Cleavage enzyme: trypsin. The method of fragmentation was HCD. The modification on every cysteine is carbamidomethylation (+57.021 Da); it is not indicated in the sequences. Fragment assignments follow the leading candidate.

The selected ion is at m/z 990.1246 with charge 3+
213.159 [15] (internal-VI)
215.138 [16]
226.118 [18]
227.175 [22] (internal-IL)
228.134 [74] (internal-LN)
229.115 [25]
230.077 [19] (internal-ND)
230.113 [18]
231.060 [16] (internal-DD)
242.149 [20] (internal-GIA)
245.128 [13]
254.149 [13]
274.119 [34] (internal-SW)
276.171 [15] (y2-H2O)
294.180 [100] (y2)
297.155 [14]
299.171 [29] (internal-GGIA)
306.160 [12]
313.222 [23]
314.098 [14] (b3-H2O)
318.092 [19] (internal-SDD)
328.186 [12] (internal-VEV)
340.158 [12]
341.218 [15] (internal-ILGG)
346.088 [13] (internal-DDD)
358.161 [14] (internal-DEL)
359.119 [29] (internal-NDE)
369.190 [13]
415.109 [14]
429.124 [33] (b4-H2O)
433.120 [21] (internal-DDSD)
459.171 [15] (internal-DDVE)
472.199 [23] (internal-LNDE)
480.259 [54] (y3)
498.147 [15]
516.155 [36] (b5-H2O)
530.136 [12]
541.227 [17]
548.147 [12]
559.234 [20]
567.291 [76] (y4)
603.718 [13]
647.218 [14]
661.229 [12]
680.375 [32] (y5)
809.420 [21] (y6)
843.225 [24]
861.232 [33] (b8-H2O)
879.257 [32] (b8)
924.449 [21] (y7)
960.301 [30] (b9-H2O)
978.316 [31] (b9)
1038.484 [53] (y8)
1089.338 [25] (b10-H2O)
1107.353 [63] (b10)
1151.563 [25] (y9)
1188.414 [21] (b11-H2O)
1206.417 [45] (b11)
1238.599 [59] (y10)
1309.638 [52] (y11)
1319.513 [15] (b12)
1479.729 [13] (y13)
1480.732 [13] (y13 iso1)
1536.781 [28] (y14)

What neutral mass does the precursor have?
2967.352 Da. Working: subtract the proton mass 1.00728 from the m/z, then multiply by 3.

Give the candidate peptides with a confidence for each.
ESDDSDDDVEVILGGIASLNDELSWFK
Estimated confidence: 99%
Other candidates: none in contention

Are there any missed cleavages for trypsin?
It has none.

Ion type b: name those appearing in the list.
b8, b9, b10, b11 and b12.

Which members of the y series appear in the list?
y2, y3, y4, y5, y6, y7, y8, y9, y10, y11, y13 and y14.